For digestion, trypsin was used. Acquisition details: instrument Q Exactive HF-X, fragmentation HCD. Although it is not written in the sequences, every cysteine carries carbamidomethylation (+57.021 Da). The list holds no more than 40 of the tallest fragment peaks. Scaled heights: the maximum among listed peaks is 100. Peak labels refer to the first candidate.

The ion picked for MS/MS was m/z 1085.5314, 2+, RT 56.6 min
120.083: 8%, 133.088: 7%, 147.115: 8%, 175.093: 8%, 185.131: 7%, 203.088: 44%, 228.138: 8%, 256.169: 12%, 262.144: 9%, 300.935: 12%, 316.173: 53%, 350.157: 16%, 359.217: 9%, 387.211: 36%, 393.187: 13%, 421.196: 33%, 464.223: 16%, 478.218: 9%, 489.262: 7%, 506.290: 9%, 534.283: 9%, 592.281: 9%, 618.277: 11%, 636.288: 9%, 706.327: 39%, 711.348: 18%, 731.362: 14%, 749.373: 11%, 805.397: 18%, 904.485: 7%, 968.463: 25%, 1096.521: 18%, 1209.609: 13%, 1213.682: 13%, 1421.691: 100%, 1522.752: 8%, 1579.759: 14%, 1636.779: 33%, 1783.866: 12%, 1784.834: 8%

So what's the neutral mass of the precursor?
Evaluating 2 × (m/z − 1.00728) gives 2169.048 Da.

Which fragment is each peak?
  120.083 immonium F
  147.115 y1
  175.093 a2
  185.131 internal AI
  203.088 b2
  256.169 internal AIA
  262.144 y2
  316.173 b3
  359.217 a4
  387.211 b4
  393.187 y3
  464.223 y4
  506.290 a5
  534.283 b5
  592.281 y5
  706.327 y6
  711.348 y12^2+
  731.362 b8-18
  749.373 b8
  805.397 y7
  968.463 y8
  1096.521 y9
  1209.609 y10
  1421.691 y12
  1522.752 y13
  1579.759 y14
  1636.779 y15
  1783.866 y16

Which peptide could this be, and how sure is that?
{"MAIAFGGTPDIQYVNQAMDK": "99%"}

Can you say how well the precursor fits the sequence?
Referenced to the computed m/z of 1085.5190, the error is +11.4 ppm.

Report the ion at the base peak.
That peak, m/z 1421.691, is y12: the last 12 residues (PDIQYVNQAMDK), charge 1+.

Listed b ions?
b2, b3, b4, b5 and b8.